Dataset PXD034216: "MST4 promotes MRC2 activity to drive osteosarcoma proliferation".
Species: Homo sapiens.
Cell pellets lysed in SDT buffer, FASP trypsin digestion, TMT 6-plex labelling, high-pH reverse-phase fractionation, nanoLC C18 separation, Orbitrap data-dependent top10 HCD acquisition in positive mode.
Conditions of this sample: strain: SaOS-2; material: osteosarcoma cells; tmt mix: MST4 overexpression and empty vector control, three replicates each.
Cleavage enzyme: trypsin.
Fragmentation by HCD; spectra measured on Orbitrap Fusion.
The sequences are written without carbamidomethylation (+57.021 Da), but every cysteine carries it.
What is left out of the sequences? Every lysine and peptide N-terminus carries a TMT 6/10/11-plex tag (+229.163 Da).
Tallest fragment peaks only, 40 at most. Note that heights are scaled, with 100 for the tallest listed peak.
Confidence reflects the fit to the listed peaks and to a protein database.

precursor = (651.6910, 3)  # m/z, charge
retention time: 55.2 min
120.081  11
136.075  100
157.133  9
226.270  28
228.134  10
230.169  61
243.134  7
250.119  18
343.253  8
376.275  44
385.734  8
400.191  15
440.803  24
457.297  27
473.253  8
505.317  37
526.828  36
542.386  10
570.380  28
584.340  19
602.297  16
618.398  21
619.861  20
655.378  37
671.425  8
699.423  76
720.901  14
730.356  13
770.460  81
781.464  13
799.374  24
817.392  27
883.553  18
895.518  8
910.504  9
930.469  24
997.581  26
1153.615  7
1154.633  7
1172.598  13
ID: ENEQSLLEYLEK
Confidence in the match: secure
PTMs: only the fixed ones; Elemental formula: C81[13C]8H143N17[15N]2O29; Calculated monoisotopic mass: 1952.0508 Da; Cleavages seen: 10 of 11; Organism: Homo sapiens; Measured neutral mass: 1952.051 Da; Order not fixed by the main ion series: E1-N2
Peak annotations:
136.075: Imm-Y
230.169: cleaved tag
376.275: y1+
505.317: y2+
817.392: b5+
799.374: b5-H2O+
930.469: b6+
618.398: y3+
602.297: b3+
730.356: b4+
781.464: y4+
1172.598: b8+
910.504: y5+
473.253: b2+